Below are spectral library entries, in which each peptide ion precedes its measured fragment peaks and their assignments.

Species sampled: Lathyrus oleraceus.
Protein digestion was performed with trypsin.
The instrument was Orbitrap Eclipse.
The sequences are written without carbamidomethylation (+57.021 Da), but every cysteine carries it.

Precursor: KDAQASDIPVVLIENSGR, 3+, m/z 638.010
120.08 3
129.10 7
169.13 14 int(PV-CO)
175.12 3 y1
185.16 6
197.13 12 int(PV)
199.18 7
296.20 11 int(PVV)
319.17 5 y3
401.21 3
415.21 6 b8²⁺
416.19 4 y4-NH3
433.22 26 y4
463.73 25 b9²⁺
499.27 4
513.27 9 b10²⁺
514.26 3 b5
542.31 6 y10²⁺
544.25 5 y5-H2O
545.23 4 y5-NH3
562.26 74 y5
562.80 9 b11²⁺
658.32 4 y6-NH3
675.34 100 y6
698.31 4 b7-H2O
716.32 37 b7
771.40 4 y7-NH3
788.43 84 y7
801.41 6 a8
811.40 8 b8-H2O
829.41 100 b8
883.45 4 y17-H2O²⁺
887.50 66 y8
986.56 17 y9
997.53 4 a10
1011.51 3
1025.53 69 b10
1083.62 19 y10
1124.60 36 b11
1237.68 11 b12
Confidence in the match: very strong, 99%

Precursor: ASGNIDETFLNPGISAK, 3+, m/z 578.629
120.08 45 immonium F
129.10 7 y1-H2O
130.09 4 y1-NH3
131.08 5 a2
136.08 8
147.11 6 y1
159.08 5 b2
173.13 11
199.18 7
201.12 5 y2-NH3
228.13 8 int(NI)
233.16 7
286.67 19 y6²⁺
305.18 17 y3
326.67 6
328.11 4
330.14 6 b4
348.12 8
366.13 5
418.27 4 y4
443.23 7 b5
475.29 14 y5
554.33 6 y6-H2O
558.25 5 b6
572.34 100 y6
686.38 43 y7
697.35 7
753.31 5
767.42 6
770.34 14 b8-H2O
771.33 5
788.34 10 b8
799.47 23 y8
834.39 8
900.37 4
907.45 5
917.40 10 b9-H2O
918.39 5 b9-NH3
935.41 11 b9
946.53 11 y9
Confidence in the match: very strong, 99%